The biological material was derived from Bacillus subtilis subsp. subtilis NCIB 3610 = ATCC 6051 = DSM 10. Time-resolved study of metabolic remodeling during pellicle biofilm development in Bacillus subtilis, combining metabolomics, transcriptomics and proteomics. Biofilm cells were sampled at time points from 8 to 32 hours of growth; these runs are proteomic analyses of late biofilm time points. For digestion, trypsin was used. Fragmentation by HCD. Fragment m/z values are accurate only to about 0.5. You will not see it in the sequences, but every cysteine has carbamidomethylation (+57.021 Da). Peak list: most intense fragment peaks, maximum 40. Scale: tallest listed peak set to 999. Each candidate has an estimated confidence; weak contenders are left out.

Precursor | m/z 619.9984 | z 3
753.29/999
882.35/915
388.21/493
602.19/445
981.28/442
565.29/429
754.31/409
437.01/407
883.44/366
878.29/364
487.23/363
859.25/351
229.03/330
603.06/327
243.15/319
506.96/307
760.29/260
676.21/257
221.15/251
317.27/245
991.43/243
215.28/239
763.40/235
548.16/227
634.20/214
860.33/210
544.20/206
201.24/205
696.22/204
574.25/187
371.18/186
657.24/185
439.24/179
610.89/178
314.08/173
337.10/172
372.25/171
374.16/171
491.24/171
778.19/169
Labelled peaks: y(4) = 388.21, y(8) = 878.29, y(5) = 487.23, b(2) = 243.15, y(3) = 317.27, y(9) = 991.43, y(7) = 763.40, b(9)++ = 548.16, y(6) = 634.20, y(4)-NH3 = 371.18, b(5) = 657.24, b(8)++ = 491.24
Leading candidate: LEIDWPLLDEFVAAAR, 99%
Modifications: none
Formula: C87H132N20O25
Calculated mass: 1856.9672 Da
Cleavages seen: 9 of 15
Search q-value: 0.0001
Protein: Endoribonuclease YloC (yloC, O34441)
Species: Bacillus subtilis
Measured neutral mass: 1856.973 Da
Order not shown by the fragments: L1-E2, I3-W5, P6-L7, A14-R16